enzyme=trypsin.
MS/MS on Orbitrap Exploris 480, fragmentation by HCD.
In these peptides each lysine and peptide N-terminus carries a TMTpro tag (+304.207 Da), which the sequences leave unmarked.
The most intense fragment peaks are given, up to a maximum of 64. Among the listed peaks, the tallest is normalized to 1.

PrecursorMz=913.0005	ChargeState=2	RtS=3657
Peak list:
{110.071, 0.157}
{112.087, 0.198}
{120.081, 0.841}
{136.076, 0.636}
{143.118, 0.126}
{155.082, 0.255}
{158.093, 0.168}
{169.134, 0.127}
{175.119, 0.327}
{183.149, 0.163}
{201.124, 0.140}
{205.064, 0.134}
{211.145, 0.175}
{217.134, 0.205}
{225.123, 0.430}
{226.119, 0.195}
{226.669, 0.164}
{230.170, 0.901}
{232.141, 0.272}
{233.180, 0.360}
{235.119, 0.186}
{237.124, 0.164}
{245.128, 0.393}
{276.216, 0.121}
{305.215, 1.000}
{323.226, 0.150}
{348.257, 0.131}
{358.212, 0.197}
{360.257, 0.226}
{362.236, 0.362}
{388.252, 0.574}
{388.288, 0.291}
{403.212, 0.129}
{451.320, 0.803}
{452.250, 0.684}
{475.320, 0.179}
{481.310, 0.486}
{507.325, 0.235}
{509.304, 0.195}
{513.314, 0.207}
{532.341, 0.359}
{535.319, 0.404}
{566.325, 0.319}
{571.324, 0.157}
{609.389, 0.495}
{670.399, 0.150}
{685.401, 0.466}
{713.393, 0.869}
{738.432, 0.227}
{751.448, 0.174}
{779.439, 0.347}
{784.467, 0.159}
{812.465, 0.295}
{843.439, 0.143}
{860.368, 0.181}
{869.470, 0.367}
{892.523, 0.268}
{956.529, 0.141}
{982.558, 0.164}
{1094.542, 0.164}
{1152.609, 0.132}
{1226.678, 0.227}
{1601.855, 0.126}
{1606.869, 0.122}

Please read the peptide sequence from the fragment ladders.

The precursor's neutral mass is 1823.986 Da, given m/z 913.0005 and charge 2+.

Beginning at water plus a proton (19.018), read the y ions from the C-terminus:
y1 451.320: +432.302 = K(+304.21)
y3 609.389: +158.069 = a gap that may be A + S, or G + T (this step gives no order)
y4 738.432: +129.043 = E
y5 869.470: +131.038 = M
y6 982.558: +113.088 = L/I
y8 1226.678: +244.120 = a gap that may be F + P, or L/I + M (this step gives no order)
Gap from the last y ion to MH+: 598.32 = a gap that may be F + M(+15.99), or M + Y, after taking off the terminal +304.21 (this step gives no order)

Starting from a proton (1.007), the b series reads from the N-terminus:
b1 452.250: +451.243 = M(+15.99) with the terminal +304.21
b? 843.439: +391.189 = residues not identified by this step
b? 956.529: +113.090 = L/I

Between the cleavages of b 452.250 and y 1226.678, by the precursor mass: 147.07 = F

Combined: M[+15.9949]F[gap 244.120]LME[gap 158.069]K. These steps give only the mass of each gap. L stands for leucine or isoleucine, which have the same mass.

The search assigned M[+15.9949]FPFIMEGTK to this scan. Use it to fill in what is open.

PF accounts for the 244.120 gap (calc. 244.121).
GT accounts for the 158.069 gap (calc. 158.069).
Whole peptide: calculated 1823.981 Da, measured 1823.986.

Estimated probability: 99%
Peaks accounted for: y1 (451.320), y3 (609.389), y4 (738.432), y5 (869.470), y6 (982.558), y8 (1226.678), b1 (452.250), b4 (843.439), b5 (956.529), b2-CH4SO (535.319), b4-CH4SO (779.439), b5-CH4SO (892.523), b7-CH4SO (1152.609), a2 (571.324), internal PFI (358.212), immonium F (120.081), tag ion (305.215)